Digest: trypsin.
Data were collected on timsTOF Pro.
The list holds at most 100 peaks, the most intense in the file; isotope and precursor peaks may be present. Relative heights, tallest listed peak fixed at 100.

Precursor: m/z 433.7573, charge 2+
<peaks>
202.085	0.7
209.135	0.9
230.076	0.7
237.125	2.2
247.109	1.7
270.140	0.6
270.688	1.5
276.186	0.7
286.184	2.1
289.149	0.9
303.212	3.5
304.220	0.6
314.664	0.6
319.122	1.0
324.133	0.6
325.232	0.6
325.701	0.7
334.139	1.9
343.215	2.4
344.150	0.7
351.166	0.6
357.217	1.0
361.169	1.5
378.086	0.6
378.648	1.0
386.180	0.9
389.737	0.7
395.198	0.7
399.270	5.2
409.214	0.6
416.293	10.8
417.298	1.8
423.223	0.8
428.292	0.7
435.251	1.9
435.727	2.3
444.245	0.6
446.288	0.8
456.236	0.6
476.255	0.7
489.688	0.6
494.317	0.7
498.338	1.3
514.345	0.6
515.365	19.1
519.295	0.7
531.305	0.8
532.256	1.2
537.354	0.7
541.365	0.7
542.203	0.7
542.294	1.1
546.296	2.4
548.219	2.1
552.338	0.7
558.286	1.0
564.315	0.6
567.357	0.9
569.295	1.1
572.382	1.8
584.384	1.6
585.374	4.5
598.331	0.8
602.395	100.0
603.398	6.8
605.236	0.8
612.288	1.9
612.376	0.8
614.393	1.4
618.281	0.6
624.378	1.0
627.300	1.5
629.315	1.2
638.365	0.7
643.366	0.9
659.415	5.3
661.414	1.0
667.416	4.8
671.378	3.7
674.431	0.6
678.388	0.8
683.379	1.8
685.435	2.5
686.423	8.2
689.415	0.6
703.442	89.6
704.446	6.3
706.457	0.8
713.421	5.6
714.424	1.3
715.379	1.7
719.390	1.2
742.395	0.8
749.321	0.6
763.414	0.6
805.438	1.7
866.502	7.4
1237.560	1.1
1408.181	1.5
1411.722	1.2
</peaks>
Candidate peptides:
* YTSVLKR: firm
Modifications: none
Formula: C39H67N11O11
Theoretical neutral mass: 865.5022 Da
Precursor mass error: -2.4 ppm
Intensity explained: 72%
Bond coverage: 5 of 6
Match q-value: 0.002
Observed mass: 865.500 Da
Specificity: one end was not made by the enzyme
Order not fixed by the main ion series: K6-R7
Fragment annotation: a2 = 237.125 | b2-H2O = 247.109 | y2-NH3 = 286.184 | y2 = 303.212 | b3-H2O = 334.139 | y3-NH3 = 399.270 | y3 = 416.293 | y3 isotope = 417.298 | y4-NH3 = 498.338 | y4 = 515.365 | y5-H2O = 584.384 | y5-NH3 = 585.374 | y5 = 602.395 | y5 isotope = 603.398 | y6-H2O = 685.435 | y6 = 703.442 | y6 isotope = 704.446 | precursor = 866.502